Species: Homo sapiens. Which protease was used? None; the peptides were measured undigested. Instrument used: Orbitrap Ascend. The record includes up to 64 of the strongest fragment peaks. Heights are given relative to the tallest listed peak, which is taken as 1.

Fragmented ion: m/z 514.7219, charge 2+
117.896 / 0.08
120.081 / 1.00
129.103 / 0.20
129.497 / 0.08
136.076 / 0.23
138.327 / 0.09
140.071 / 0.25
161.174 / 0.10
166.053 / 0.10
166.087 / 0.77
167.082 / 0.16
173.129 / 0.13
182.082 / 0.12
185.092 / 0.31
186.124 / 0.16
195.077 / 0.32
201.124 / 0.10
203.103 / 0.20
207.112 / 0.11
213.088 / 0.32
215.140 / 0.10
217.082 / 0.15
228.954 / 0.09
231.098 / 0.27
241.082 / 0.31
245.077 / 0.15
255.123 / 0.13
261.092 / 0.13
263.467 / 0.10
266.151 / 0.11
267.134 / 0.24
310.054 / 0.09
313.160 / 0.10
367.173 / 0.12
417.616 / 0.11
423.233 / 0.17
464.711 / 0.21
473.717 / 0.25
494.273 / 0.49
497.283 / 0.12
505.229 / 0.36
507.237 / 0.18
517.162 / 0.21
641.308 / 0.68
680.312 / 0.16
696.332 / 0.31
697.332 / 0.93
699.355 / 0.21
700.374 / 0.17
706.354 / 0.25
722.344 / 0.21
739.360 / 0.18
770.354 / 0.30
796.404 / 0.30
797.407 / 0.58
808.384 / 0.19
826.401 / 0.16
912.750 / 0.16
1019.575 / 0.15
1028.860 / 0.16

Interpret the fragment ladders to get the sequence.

The precursor m/z of 514.7219 at charge 2+ translates to a neutral mass of 1027.429 Da.

y series from the C-terminal end, starting value H2O + H+ (19.018):
y1 166.087: +147.069 = F
y2 267.134: +101.047 = T
y3 423.233: +156.099 = R
y4 494.273: +71.040 = A
y5 641.308: +147.035 = M(+15.99)
y6 770.354: +129.046 = E
The gap from the last y ion to the whole peptide (MH+) is 258.08, which corresponds to perhaps E + E

These steps get as far as [258.08 Da]EM(+15.99)ARTF, leaving the gaps open.

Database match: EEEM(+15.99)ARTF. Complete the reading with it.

258.08 = EE (calculated 258.085)
The whole peptide comes to 1027.428 Da, against 1027.429 measured.

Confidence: very high
Peak labels:
- 120.081: imm(F)
- 166.087: y1
- 231.098: a2
- 241.082: b2-18
- 267.134: y2
- 423.233: y3
- 494.273: y4
- 517.162: b4-18
- 641.308: y5
- 706.354: y6-64
- 770.354: y6